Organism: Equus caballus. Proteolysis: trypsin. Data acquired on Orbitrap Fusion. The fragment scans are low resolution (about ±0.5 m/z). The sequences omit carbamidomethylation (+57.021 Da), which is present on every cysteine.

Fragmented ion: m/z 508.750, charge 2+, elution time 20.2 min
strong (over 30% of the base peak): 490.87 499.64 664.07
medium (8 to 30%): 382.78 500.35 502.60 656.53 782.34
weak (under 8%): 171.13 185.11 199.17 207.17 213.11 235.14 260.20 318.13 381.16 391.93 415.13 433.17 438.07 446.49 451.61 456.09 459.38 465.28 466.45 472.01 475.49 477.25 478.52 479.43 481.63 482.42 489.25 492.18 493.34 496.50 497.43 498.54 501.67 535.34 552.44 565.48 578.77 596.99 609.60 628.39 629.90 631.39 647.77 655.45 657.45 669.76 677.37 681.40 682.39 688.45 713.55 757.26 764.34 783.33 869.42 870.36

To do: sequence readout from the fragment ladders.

Since the precursor at m/z 508.750 has charge 2+, its neutral mass is 1015.485 Da.

Take water plus a proton (19.018) as the start and read the y series from the C-terminus:
y2 260.20: +241.18 = a gap (could be K/Q + L/I, in either order)
y4 552.44: +292.24 = a gap (could be E + Y, in either order)
y5 681.40: +128.96 = E
y6 782.34: +100.94 = T
y7 869.42: +87.08 = S
Spacing between the final y ion and MH+: 147.07 = F

b series from the N-terminal end, starting value H+ (1.007):
b2 235.14: +234.13 = a gap (could be A + Y, or F + S, or H + P, or M(+15.99) + S, in either order)
b4 465.28: +230.14 = a gap (could be D + D, or E + T, or M + V, in either order)
b5 628.39: +163.11 = Y
How far from the last b ion to MH+ minus water? 370.09 = a gap of unknown composition

b 628.39 plus y 260.20 differs from the neutral mass plus two protons by 128.91 = E

Sequence with mass gaps: FSTEYE<241.18>.

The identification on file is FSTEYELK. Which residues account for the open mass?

LK weighs 241.179, for the gap of 241.18.
The peptide's calculated mass is 1015.486 Da.

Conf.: near certain
Fragment annotation: {"260.20": "y2+", "552.44": "y4+", "681.40": "y5+", "782.34": "y6+", "869.42": "y7+", "235.14": "b2+", "465.28": "b4+", "628.39": "b5+", "535.34": "y4-NH3+", "382.78": "y6-H2O++", "318.13": "b3-H2O+", "207.17": "a2+", "499.64": "precursor-H2O++", "682.39": "y5+ isotope", "783.33": "y6+ isotope"}